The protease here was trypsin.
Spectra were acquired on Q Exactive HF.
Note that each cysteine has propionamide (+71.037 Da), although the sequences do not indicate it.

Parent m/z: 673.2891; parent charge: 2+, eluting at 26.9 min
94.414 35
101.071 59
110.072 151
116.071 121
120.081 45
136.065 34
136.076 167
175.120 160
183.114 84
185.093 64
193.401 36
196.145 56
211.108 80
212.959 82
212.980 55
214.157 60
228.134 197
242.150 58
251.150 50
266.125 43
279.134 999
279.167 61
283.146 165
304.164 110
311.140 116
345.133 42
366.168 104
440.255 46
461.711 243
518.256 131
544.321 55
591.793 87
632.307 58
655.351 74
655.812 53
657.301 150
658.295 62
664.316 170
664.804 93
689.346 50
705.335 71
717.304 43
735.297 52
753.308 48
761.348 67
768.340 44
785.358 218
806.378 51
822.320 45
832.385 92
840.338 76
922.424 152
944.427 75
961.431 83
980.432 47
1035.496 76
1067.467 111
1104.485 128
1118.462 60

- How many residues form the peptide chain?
  It contains 11 residues.

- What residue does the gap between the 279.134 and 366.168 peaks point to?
  The difference is 87.034, which corresponds to serine (S), residue mass 87.032.

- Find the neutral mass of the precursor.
  It is 1344.564 Da, since (m/z − 1.00728) × 2 gives that value.

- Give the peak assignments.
  imm Q at 101.071, imm H at 110.072, imm Y at 136.076, b2-NH3 at 211.108, b2 at 228.134, y2 at 279.134, y3 at 366.168, b6 at 705.335, b7 at 806.378, b8 at 980.432, b9 at 1067.467, y9 at 1118.462

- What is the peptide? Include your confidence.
  LNPDHQTCSPY [90%]

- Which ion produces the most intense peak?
  You are looking at y2 at m/z 279.134, which corresponds to the last 2 residues (PY), charge 1+.

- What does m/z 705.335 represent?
  That peak, m/z 705.335, is b6: the first 6 residues (LNPDHQ), charge 1+.

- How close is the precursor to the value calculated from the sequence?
  Computed m/z 673.2957, giving -9.8 ppm error.

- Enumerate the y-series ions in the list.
  y2, y3 and y9.